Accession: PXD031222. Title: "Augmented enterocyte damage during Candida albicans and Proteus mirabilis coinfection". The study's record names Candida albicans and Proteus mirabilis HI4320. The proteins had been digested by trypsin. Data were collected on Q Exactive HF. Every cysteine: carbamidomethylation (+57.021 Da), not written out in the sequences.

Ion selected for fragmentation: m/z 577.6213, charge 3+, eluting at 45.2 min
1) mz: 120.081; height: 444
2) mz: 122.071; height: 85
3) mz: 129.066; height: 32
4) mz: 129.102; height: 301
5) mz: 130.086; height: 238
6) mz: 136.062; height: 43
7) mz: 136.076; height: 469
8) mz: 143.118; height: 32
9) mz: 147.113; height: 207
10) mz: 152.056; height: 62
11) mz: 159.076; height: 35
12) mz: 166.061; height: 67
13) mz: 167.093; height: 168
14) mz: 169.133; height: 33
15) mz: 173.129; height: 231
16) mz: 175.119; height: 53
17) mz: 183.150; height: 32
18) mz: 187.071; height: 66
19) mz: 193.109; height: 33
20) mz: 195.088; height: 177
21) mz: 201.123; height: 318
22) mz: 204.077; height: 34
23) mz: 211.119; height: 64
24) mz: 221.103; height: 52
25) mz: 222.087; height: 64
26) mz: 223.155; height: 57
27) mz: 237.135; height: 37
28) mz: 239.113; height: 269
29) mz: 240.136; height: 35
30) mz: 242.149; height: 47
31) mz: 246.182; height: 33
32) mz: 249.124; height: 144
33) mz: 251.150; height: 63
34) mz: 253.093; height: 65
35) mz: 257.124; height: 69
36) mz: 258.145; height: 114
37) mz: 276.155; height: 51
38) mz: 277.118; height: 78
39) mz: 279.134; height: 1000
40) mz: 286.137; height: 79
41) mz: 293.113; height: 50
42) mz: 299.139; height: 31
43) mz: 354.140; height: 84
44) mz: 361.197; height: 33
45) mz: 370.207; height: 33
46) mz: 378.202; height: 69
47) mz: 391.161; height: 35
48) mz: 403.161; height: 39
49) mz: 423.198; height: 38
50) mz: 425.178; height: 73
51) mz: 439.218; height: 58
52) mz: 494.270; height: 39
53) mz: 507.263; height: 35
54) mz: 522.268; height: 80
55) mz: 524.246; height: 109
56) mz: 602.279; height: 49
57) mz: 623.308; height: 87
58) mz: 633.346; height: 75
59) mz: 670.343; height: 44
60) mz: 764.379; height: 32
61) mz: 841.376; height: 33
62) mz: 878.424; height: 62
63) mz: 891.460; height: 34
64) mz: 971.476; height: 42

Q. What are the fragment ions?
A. y(1)-H2O (129.102) | y(1)-NH3 (130.086) | imm(Y) (136.076) | y(1) (147.113) | a(2) (211.119) | b(2)-H2O (221.103) | b(2) (239.113) | y(2)-H2O (258.145) | y(2) (276.155) | DAV internal (286.137) | b(3) (354.140) | LQQ internal (370.207) | HDAV internal (423.198) | b(4) (425.178) | y(3) (439.218) | HLQQ internal (507.263) | b(5) (524.246) | y(4) (602.279) | b(6) (623.308) | y(6)-NH3 (841.376) | y(7) (971.476)

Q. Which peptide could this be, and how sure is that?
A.
1) THDAVVHLQQYYEK - 0.99